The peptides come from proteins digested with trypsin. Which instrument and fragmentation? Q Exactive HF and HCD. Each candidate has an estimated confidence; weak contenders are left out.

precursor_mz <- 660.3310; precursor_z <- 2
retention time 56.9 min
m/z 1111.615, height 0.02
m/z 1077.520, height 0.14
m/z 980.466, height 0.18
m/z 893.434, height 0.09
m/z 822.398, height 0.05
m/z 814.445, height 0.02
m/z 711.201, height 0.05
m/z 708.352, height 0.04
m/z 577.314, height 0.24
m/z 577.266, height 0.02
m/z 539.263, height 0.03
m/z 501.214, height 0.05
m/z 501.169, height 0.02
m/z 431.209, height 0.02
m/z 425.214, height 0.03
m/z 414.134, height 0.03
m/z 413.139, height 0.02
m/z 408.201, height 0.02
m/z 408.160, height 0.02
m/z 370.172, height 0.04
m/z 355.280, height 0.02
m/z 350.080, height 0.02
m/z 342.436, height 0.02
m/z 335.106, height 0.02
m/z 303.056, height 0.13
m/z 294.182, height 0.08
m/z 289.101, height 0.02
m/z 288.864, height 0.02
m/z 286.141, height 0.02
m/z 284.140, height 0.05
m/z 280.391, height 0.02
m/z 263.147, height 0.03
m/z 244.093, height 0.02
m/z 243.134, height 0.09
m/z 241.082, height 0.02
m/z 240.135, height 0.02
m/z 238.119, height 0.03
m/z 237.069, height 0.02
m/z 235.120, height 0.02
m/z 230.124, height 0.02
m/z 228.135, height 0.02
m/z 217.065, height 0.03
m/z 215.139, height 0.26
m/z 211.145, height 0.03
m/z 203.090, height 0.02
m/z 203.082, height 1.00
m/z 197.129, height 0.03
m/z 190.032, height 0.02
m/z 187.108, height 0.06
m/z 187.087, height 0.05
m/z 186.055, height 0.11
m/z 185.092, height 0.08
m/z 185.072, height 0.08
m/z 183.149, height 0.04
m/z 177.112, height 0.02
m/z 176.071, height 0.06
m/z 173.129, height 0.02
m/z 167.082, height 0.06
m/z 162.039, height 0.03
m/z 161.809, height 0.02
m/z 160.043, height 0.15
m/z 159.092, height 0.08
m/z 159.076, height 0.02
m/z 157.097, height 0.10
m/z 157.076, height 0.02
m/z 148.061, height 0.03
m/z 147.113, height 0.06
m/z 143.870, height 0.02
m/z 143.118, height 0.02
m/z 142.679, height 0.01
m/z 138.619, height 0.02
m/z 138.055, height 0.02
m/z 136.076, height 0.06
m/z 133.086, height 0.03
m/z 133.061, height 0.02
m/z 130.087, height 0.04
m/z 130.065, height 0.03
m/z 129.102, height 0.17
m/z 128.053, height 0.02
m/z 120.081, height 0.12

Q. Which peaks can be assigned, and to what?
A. {"147.113": "y(1)", "294.182": "y(2)", "577.314": "y(4)", "708.352": "y(5)", "822.398": "y(6)", "893.434": "y(7)", "980.466": "y(8)", "1077.520": "y(9)", "539.263": "y(9)++", "243.134": "b(2)", "129.102": "y(1)-H2O", "130.087": "y(1)-NH3", "215.139": "a(2)", "370.172": "internal-PSAN", "431.209": "internal-PWF", "501.214": "internal-PSANM", "120.081": "immonium F", "159.092": "immonium W"}

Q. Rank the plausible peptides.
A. LEPSANMPWFK - very high

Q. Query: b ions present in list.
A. b2.

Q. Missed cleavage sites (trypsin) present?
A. Missed sites: 0.

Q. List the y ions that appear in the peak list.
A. y1, y2, y4, y5, y6, y7, y8 and y9.

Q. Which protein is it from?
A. Elongation factor 1-alpha 1 (EEF1A1, P68104), residues 202 to 212 (not unique: other genes encoding it, 1).